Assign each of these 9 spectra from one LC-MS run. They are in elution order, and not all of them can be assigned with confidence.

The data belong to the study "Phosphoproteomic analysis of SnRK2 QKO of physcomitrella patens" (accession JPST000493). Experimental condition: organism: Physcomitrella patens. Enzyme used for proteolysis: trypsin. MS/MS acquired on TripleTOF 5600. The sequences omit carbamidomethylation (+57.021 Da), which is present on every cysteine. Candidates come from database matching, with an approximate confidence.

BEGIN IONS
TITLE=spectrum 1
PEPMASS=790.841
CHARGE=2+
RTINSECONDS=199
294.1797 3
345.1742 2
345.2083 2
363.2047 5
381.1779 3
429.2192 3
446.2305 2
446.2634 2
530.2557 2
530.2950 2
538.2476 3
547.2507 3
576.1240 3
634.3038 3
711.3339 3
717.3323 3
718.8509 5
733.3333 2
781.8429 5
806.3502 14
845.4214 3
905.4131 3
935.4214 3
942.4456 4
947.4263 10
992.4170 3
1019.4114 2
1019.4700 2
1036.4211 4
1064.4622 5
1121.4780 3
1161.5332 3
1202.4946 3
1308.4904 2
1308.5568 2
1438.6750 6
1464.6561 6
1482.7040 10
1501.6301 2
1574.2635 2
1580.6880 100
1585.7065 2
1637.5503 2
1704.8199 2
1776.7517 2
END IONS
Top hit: RGEGFSGDVNTS[+79.9663]FK
Confidence: 0.75
Close rivals: RGEGFSGDVNT[+79.9663]SFK, 0.15
The site of the modification is ambiguous.
Labelled peaks under the best match: 294.1797 [y2], 634.3038 [b6], 806.3502 [b8], 905.4131 [b9], 1019.4700 [b10], 363.2047 [y3-H3PO4], 781.8429 [p-H2O^2+], 1580.6880 [p]

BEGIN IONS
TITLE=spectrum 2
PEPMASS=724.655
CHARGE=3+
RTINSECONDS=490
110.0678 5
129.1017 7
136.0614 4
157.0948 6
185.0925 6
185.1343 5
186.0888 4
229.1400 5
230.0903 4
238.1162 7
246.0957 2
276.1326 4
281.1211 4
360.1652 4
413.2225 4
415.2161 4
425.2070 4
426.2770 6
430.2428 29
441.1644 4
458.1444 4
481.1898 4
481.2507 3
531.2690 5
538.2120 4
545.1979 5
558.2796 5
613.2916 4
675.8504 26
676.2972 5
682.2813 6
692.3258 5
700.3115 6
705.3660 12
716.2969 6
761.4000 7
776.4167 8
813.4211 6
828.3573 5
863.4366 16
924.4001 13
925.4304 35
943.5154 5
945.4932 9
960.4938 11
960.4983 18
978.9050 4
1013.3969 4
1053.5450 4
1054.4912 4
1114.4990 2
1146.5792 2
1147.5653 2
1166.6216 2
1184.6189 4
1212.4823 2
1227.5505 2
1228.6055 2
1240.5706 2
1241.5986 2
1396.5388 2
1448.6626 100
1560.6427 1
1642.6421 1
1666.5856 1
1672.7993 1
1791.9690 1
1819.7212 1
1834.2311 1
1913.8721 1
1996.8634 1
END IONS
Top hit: IATEGPCSTS[+79.9663]QPSAFQPSAR
Confidence: 0.60
Close rivals: IATEGPCS[+79.9663]TSQPSAFQPSAR, 0.15; IATEGPCST[+79.9663]SQPSAFQPSAR, 0.10
The site of the modification is ambiguous.
Labelled peaks under the best match: 430.2428 [y4], 705.3660 [y6], 776.4167 [y7], 863.4366 [y8], 960.4938 [y9], 415.2161 [b4], 1212.4823 [b11], 1396.5388 [b13], 413.2225 [y4-NH3], 1114.4990 [b11-H3PO4]

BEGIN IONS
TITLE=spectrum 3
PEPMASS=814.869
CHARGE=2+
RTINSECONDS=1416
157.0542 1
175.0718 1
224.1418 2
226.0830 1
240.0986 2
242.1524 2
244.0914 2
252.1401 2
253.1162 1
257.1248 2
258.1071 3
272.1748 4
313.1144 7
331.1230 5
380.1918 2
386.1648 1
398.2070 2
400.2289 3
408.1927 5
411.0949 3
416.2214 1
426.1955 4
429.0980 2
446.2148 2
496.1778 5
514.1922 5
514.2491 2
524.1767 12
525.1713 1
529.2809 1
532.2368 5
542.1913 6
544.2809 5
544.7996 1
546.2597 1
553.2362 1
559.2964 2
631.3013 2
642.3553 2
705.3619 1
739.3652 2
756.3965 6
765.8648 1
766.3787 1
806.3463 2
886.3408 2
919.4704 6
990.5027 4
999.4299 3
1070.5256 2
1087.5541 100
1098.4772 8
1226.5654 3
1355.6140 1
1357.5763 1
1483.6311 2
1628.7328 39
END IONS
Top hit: SSS[+79.9663]SIPAYNLEQPR
Confidence: 0.75
Close rivals: SSSS[+79.9663]IPAYNLEQPR, 0.15; S[+79.9663]SSSIPAYNLEQPR, 0.05; SS[+79.9663]SSIPAYNLEQPR, 0.05
The site of the modification is ambiguous.
Labelled peaks under the best match: 272.1748 [y2], 400.2289 [y3], 529.2809 [y4], 642.3553 [y5], 756.3965 [y6], 919.4704 [y7], 990.5027 [y8], 1087.5541 [y9], 544.2809 [y9^2+], 175.0718 [b2], 429.0980 [b4], 542.1913 [b5], 1357.5763 [b12], 739.3652 [y6-NH3], 1070.5256 [y9-NH3], 244.0914 [b3-H3PO4], 331.1230 [b4-H3PO4], 411.0949 [b4-H2O], 524.1767 [b5-H2O], 514.1922 [a5], 806.3463 [p-NH3^2+], 1628.7328 [p], 240.0986 [internal-EQ-H2O], 258.1071 [internal-EQ]

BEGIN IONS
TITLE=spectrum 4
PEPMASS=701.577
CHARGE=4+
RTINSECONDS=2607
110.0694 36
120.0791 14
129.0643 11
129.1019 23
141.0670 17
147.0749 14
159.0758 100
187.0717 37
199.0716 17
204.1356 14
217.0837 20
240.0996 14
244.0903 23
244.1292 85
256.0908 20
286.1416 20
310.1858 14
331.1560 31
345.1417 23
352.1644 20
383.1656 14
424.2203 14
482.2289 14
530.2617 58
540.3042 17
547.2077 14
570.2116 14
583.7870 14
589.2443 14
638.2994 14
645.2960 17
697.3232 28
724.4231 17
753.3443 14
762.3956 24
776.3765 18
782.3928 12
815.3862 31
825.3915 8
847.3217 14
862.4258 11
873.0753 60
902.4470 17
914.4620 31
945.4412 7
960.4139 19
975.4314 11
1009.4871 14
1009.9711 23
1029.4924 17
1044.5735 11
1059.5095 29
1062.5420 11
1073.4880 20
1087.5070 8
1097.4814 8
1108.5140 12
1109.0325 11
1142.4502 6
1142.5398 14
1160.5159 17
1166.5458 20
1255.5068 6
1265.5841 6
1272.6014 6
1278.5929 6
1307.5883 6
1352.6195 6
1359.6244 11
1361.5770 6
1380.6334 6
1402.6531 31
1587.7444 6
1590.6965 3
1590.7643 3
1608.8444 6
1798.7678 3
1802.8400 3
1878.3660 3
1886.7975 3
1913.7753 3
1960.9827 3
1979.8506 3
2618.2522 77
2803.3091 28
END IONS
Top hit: DAGSEQVVESGHQDVVHDVAVDYYGK
Confidence: 0.90
Mods: none
Labelled peaks: 204.1356 [y2], 530.2617 [y4], 645.2960 [y5], 815.3862 [y7], 914.4620 [y8], 1029.4924 [y9], 1166.5458 [y10], 583.7870 [y10^2+], 1108.5140 [y20^2+], 873.0753 [y24^3+], 187.0717 [b2], 244.0903 [b3], 129.1019 [y1-H2O], 1590.7643 [y14-NH3], 570.2116 [b6-H2O], 159.0758 [a2], 697.3232 [p-NH3^4+], 286.1416 [internal-DVA], 345.1417 [internal-SEQ], 352.1644 [internal-VHD], 110.0694 [H immonium]

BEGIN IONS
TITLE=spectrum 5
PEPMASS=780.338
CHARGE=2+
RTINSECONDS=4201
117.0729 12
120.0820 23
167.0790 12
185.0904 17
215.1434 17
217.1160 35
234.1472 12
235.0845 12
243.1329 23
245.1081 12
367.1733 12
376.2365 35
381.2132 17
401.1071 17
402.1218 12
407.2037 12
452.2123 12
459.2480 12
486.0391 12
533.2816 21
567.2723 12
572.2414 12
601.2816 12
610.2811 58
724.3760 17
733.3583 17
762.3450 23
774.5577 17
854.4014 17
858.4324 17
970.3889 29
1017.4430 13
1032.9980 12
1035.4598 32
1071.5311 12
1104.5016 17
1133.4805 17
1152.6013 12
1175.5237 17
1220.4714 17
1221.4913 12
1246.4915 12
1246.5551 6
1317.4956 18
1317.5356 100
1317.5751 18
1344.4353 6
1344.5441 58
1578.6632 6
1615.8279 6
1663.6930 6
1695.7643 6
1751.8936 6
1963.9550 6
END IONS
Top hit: EIPSYS[+79.9663]SFTSFSK
Confidence: 0.35
Close rivals: EIPSYSS[+79.9663]FTSFSK, 0.25; EIPSYSSFTS[+79.9663]FSK, 0.25; EIPSYSSFT[+79.9663]SFSK, 0.15
The site of the modification is ambiguous.
Labelled peaks under the best match: 234.1472 [y2], 381.2132 [y3], 970.3889 [y8], 1220.4714 [y10], 1317.5356 [y11], 243.1329 [b2], 217.1160 [y2-NH3], 610.2811 [y11-H3PO4^2+], 120.0820 [F immonium]

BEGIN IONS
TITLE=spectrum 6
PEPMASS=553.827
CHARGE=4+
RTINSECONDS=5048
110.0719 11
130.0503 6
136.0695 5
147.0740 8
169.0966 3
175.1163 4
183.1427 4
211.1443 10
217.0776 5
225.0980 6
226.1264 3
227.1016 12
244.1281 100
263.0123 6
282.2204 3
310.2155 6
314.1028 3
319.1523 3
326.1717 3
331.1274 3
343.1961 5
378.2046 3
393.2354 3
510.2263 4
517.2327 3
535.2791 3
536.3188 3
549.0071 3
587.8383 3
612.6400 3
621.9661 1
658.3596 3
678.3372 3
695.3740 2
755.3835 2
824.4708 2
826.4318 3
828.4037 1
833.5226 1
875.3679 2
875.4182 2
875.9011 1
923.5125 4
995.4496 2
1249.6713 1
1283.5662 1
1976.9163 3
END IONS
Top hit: KKPAEPAKLPTKPAPPSEAVR
Confidence: 0.90
Mods: none
Labelled peaks: 175.1163 [y1], 658.3596 [y6], 378.2046 [y7^2+], 826.4318 [y8], 923.5125 [y9], 1249.6713 [y12], 536.3188 [b5-H2O]

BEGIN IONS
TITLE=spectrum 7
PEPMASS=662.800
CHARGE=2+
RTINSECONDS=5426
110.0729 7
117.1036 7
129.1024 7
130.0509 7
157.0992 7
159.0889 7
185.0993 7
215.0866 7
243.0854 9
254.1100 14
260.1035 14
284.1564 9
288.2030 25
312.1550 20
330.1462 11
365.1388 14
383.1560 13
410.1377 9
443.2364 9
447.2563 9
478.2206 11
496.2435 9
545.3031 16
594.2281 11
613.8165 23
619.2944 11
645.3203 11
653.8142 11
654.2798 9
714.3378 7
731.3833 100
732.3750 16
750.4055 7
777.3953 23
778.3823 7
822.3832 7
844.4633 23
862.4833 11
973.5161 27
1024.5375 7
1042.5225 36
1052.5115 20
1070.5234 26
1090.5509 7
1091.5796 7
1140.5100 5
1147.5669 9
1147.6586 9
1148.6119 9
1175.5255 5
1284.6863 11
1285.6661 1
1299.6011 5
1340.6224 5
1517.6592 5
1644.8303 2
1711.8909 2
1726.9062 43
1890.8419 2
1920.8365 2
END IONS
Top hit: SPS[+79.9663]EIWQEIR
Confidence: 0.99
Mods: phosphorylation on S3
Labelled peaks: 288.2030 [y2], 545.3031 [y4], 731.3833 [y5], 844.4633 [y6], 973.5161 [y7], 1140.5100 [y8], 619.2944 [y9^2+], 594.2281 [b5], 1042.5225 [y8-H3PO4], 254.1100 [b3-H3PO4], 383.1560 [b4-H3PO4], 496.2435 [b5-H3PO4], 1052.5115 [b9-H3PO4], 157.0992 [a2], 613.8165 [p-H3PO4^2+], 654.2798 [p-NH3^2+], 159.0889 [W immonium]

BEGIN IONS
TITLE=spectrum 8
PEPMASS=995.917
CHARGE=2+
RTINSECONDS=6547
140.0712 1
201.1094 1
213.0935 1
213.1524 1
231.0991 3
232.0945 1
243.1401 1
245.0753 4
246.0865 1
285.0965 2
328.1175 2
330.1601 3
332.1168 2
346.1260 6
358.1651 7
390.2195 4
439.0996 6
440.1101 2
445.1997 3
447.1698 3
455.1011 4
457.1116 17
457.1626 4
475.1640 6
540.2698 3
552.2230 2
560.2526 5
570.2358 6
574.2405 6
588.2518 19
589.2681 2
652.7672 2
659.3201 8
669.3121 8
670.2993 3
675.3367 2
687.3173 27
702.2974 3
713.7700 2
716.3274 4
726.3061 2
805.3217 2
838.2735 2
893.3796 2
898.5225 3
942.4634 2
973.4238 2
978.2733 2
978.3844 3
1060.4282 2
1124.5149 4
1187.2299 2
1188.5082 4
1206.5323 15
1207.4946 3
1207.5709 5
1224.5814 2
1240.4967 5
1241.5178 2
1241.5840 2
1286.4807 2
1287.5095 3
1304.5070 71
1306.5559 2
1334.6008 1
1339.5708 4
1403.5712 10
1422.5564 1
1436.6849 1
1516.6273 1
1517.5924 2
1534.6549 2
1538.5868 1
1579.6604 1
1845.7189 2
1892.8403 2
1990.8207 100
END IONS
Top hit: TEDEIVPSM[+15.9949]DTQESS[+79.9663]VK
Confidence: 0.40
Close rivals: TEDEIVPSM[+15.9949]DTQES[+79.9663]SVK, 0.35; TEDEIVPSM[+15.9949]DT[+79.9663]QESSVK, 0.10
The site of the modification is ambiguous.
Labelled peaks under the best match: 1304.5070 [y11], 652.7672 [y11^2+], 1403.5712 [y12], 702.2974 [y12^2+], 231.0991 [b2], 346.1260 [b3], 475.1640 [b4], 588.2518 [b5], 687.3173 [b6], 1206.5323 [y11-H3PO4], 1286.4807 [y11-H2O], 1339.5708 [y12-CH4SO], 328.1175 [b3-H2O], 457.1626 [b4-H2O], 570.2358 [b5-H2O], 669.3121 [b6-H2O], 447.1698 [a4], 560.2526 [a5], 1990.8207 [p]

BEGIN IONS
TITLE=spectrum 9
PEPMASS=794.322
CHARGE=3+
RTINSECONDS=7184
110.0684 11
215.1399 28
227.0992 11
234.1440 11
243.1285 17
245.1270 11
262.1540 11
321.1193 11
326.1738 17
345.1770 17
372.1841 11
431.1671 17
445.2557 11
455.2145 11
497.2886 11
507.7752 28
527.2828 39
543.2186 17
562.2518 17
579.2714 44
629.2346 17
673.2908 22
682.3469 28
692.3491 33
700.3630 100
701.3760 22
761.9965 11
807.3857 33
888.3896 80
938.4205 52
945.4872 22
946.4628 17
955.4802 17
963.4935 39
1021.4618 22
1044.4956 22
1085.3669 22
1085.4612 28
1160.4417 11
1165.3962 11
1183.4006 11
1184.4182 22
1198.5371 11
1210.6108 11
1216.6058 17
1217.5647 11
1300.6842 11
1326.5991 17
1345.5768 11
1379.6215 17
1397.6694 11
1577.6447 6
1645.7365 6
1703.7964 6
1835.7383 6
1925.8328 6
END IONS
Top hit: S[+79.9663]TM[+15.9949]SSHPSSANLM[+15.9949]MDISSGNSK
Confidence: 0.25
Close rivals: STM[+15.9949]S[+79.9663]SHPSSANLM[+15.9949]MDISSGNSK, 0.20; STM[+15.9949]SS[+79.9663]HPSSANLM[+15.9949]MDISSGNSK, 0.20; ST[+79.9663]M[+15.9949]SSHPSSANLM[+15.9949]MDISSGNSK, 0.15
The site of the modification is ambiguous.
Labelled peaks under the best match: 234.1440 [y2], 579.2714 [y6], 692.3491 [y7], 807.3857 [y8], 938.4205 [y9], 1085.4612 [y10], 1198.5371 [y11], 1183.4006 [b11], 562.2518 [y6-NH3], 1021.4618 [y10-CH4SO], 629.2346 [b6-H3PO4], 1165.3962 [b11-H2O], 543.2186 [b11-H3PO4^2+], 345.1770 [internal-ISSG], 110.0684 [H immonium]